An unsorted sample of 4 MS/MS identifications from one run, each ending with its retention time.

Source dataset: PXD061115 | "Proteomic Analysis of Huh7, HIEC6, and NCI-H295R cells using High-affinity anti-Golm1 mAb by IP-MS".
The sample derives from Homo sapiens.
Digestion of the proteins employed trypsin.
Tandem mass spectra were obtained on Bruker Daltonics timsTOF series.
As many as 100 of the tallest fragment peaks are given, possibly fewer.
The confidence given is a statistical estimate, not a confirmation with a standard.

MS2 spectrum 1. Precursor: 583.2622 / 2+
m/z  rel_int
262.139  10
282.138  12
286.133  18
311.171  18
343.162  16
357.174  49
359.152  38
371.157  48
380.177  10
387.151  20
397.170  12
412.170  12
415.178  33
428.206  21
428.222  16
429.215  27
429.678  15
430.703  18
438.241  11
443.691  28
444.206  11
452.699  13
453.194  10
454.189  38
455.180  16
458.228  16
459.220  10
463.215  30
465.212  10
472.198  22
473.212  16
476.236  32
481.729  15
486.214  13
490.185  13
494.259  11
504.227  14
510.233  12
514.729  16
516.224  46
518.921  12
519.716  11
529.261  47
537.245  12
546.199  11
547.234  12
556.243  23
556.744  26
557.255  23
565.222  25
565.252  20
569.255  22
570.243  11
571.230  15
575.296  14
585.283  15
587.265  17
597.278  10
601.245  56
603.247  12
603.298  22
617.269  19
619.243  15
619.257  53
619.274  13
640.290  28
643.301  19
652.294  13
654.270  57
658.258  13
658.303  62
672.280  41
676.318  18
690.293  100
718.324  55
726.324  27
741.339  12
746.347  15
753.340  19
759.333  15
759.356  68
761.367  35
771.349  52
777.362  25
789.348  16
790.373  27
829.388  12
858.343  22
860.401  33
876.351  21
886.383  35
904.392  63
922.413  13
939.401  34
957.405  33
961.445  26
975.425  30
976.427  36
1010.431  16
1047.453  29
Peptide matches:
- GETTTEAVDAAT (confidence 0.99)
Annotation:
ion	m/z
y3 +AAT	262.139
y5 +VD	476.236
y7 +EA	676.318
y8 +T	777.362
b6	619.257
b7 +A	690.293
b9 +VD	904.392
b10 +A	975.425
y4-H2O	359.152
y5-H2O	458.228
y6-H2O	529.261
y7-H2O	658.303
y8-H2O	759.356
y9-H2O	860.401
y10-H2O	961.445
b4-H2O	371.157
b6-H2O	601.245
b7-H2O	672.280
b8-H2O	771.349
b9-H2O	886.383
int(AVDA)	357.174
b10 iso1	976.427
Recorded at 16.3 min

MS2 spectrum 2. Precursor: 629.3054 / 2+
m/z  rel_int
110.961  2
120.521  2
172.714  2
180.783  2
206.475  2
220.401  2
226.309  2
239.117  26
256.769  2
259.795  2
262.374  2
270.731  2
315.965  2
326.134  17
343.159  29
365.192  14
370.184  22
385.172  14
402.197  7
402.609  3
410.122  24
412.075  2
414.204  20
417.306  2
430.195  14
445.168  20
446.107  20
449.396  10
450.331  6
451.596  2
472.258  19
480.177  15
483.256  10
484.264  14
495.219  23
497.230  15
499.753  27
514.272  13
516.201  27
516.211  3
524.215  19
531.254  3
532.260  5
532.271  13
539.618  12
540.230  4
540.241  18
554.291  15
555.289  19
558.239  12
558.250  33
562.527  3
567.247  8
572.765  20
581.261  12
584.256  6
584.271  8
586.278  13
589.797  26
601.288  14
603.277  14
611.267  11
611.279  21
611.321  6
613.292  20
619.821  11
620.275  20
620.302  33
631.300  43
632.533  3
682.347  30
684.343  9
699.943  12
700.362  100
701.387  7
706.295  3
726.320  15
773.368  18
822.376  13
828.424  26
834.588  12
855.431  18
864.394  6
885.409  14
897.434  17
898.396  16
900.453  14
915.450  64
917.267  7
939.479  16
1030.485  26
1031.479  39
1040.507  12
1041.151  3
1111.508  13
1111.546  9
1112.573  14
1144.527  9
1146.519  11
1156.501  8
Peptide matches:
- LNDSQAPKADAQ (confidence 0.99)
Annotation:
ion	m/z
y5	532.271
y7 +AP	700.362
y8 +Q	828.424
y9 +S	915.450
y10 +D	1030.485
y11 +N	1144.527
y11++	572.765
b3 +LND	343.159
b4 +S	430.195
b5 +Q	558.250
b10	1040.507
b11 +A	1111.546
y6-H2O	611.321
y7-H2O	682.347
y9-H2O	897.434
b3-NH3	326.134
b5-H2O	540.241
b6-H2O	611.279
a4	402.197
prec-H2O++	620.302
int(NDSQ)	445.168
int(PKADA)	483.256
Recorded at 10.9 min

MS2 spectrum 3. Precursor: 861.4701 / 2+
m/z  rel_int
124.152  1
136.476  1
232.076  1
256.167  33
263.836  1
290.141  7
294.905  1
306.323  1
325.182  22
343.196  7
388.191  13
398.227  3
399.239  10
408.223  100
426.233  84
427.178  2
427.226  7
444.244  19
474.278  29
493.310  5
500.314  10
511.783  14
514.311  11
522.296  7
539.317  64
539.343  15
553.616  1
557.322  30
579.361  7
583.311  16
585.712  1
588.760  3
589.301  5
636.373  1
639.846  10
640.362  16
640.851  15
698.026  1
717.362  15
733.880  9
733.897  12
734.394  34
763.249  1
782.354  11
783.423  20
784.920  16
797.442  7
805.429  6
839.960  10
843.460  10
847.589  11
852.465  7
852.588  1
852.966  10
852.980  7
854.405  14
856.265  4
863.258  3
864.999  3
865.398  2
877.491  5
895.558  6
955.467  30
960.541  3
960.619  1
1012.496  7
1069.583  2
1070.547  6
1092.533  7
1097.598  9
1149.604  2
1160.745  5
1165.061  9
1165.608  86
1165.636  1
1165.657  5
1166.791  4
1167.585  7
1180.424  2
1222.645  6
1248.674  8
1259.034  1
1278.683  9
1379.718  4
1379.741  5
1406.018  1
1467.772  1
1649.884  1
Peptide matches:
- (cam)-VVSTLPITHQDWLR (confidence 0.90)
Annotation:
ion	m/z
y3 +WLR	474.278
y4 +D	589.301
y5 +Q	717.362
y7 +TH	955.467
y9 +PI	1165.608
y9++	583.311
y10 +L	1278.683
y10++	639.846
y11 +T	1379.741
y12++ +S	733.897
y13++ +V	783.423
b2 +(cam)-VV	256.167
b3 +S	343.196
b4 +T	444.244
b5 +L	557.322
b11	1248.674
b3-H2O	325.182
b4-H2O	426.233
b5-H2O	539.317
b6-H2O	636.373
prec-H2O++	852.465
prec-NH3++	852.966
Recorded at 25.8 min

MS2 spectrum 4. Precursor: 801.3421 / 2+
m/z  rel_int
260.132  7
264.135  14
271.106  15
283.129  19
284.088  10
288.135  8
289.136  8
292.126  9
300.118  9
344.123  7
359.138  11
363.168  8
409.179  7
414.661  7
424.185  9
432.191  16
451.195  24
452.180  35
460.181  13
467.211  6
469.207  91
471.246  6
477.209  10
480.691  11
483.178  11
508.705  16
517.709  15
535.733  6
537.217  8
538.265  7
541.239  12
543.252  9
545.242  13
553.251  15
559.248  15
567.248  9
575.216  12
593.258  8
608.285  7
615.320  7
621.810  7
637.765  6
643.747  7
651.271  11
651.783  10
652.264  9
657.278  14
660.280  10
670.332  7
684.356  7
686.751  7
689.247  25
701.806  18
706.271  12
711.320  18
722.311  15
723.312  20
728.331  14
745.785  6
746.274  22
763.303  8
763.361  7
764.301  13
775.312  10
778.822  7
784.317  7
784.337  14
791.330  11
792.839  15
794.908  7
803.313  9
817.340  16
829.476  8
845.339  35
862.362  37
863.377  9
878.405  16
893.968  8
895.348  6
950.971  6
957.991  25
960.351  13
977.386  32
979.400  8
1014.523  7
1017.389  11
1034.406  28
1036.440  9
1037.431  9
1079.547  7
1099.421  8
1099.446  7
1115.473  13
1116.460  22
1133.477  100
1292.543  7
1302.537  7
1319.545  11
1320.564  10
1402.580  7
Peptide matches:
- QYANDNGVDGVWTY (confidence 0.99)
Annotation:
ion	m/z
y2 +TY	283.129
y3 +W	469.207
b2 +QY	292.126
b3 +A	363.168
b4 +N	477.209
b6 +DN	706.271
b7 +G	763.303
b8 +V	862.362
b9 +D	977.386
b10 +G	1034.406
b11 +V	1133.477
b12 +W	1319.545
y3-H2O	451.195
y6-H2O	722.311
y8-H2O	878.405
y12-H2O	1292.543
b4-NH3	460.181
b5-NH3	575.216
b6-NH3	689.247
b7-NH3	746.274
b8-NH3	845.339
b9-NH3	960.351
b10-NH3	1017.389
b11-H2O	1115.473
b11-NH3	1116.460
b12-NH3	1302.537
b13-H2O	1402.580
a2	264.135
prec-NH3++	792.839
Recorded at 26.3 min